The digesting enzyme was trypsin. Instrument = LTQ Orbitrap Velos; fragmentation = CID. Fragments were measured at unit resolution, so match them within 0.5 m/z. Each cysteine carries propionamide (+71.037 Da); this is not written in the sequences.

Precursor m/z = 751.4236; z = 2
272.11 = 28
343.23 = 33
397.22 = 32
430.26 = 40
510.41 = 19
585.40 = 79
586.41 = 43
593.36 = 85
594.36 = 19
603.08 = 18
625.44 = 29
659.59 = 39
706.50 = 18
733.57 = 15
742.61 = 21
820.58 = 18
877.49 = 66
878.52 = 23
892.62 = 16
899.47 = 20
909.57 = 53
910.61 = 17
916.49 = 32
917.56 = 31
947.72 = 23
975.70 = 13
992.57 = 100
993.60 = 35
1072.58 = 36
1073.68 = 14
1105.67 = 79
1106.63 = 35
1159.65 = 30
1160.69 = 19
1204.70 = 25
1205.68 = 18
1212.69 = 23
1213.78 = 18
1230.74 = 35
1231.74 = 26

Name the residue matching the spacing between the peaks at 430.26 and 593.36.
The spacing comes out at 163.10. That corresponds to tyrosine (Y), residue mass 163.06.

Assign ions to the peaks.
y2 at 272.11 | y3 at 343.23 | b4 at 397.22 | y4 at 430.26 | b5 at 510.41 | y5 at 593.36 | y5 iso1 at 594.36 | y11++ at 603.08 | b6 at 625.44 | y12++ at 659.59 | y6 at 706.50 | prec-H2O++ at 742.61 | y7 at 820.58 | y8 at 877.49 | y8 iso1 at 878.52 | b9-NH3 at 892.62 | b9 at 909.57 | b9 iso1 at 910.61 | y9 at 992.57 | y9 iso1 at 993.60 | b10 at 1072.58 | b10 iso1 at 1073.68 | y10 at 1105.67 | y10 iso1 at 1106.63 | b11 at 1159.65 | b11 iso1 at 1160.69 | y11 at 1204.70 | y11 iso1 at 1205.68 | b12-H2O at 1212.69 | b12-H2O iso1 at 1213.78 | b12 at 1230.74 | b12 iso1 at 1231.74

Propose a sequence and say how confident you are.
LAIVLDGNIYSAPR [99%]